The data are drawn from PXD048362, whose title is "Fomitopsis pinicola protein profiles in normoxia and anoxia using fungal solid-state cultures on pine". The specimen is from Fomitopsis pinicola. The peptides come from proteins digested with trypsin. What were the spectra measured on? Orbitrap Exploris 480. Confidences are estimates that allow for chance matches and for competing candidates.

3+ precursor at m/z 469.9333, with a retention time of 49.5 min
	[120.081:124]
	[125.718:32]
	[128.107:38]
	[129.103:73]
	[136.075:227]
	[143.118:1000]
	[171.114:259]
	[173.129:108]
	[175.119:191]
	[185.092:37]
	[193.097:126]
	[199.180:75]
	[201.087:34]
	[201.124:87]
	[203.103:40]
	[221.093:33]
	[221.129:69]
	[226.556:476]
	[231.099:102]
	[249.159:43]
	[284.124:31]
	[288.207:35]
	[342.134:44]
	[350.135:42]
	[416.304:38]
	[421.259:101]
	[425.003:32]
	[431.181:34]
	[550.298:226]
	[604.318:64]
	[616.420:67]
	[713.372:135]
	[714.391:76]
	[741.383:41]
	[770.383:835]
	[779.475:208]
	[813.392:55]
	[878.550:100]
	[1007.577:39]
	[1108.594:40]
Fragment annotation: 175.119 = y1 +R; 416.304 = y3 +IK; 616.420 = y5 +SL; 779.475 = y6 +Y; 878.550 = y7 +V; 1007.577 = y8 +E; 171.114 = b2 +VA; 143.118 = a2; 431.181 = internal AETE; 136.075 = imm(Y)
Top hit: VAETEVYSLIKR
Match confidence: 0.99
Could also be: none
Modifications: none; Precursor mass error: +0.8 ppm; Share of listed intensity explained: 40%; Cleavages seen: 7 of 11; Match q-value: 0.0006; From protein: Protein kinase domain-containing protein (FOMPIDRAFT_86274, S8EUX0); Position in protein: 406-417; Measured neutral mass: 1406.778 Da; Order not fixed by the main ion series: V1-A2, E3-T4, S8-L9, I10-K11